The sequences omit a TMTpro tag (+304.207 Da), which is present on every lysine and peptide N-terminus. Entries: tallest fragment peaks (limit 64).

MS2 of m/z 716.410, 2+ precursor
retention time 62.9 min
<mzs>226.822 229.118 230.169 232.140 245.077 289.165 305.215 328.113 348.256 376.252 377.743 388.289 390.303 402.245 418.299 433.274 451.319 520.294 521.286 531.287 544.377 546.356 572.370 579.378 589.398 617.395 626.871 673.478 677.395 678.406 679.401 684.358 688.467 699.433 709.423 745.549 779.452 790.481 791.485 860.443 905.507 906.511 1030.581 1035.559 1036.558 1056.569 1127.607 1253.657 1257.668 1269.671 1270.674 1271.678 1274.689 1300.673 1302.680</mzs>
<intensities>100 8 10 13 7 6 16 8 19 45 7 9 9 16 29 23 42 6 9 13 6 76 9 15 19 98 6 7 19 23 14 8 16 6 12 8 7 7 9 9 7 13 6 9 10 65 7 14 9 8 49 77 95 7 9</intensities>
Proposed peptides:
  APVSLEELNR: near certain, 98%
PTMs: only the fixed ones
Formula: C56[13C]7H107N15[15N]2O20
Bonds covered: 5 of 9
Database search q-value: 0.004
Neutral mass: 1430.805 Da
Residues the ladder does not order: P2-V3, S4-E6, N9-R10
Matched peaks: 1056.57 -> y9, 376.25 -> b1, 348.26 -> a1, 305.22 -> whole tag, 402.25 -> y3, 531.29 -> y4, 860.44 -> y7, 572.37 -> b3, 1030.58 -> b7, 544.38 -> a3, 289.17 -> y2
Looks chimeric with: QLMLDETQTAEQK [z=3] - 451.32 -> y1, 546.36 -> b2, 579.38 -> y2, 677.40 -> b3, 779.45 -> y4, 790.48 -> b4, 905.51 -> b5

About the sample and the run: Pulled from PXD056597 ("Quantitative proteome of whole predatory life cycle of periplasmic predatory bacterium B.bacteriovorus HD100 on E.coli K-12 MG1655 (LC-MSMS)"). Biological source: Bdellovibrio bacteriovorus HD100. Experimental condition: strain: HD100 and K-12 MG1655; material: cell pellet; genotype: wild type; medium: Ca/HEPES buffer. The protease used was trypsin. Acquisition instrument: Orbitrap Fusion Lumos.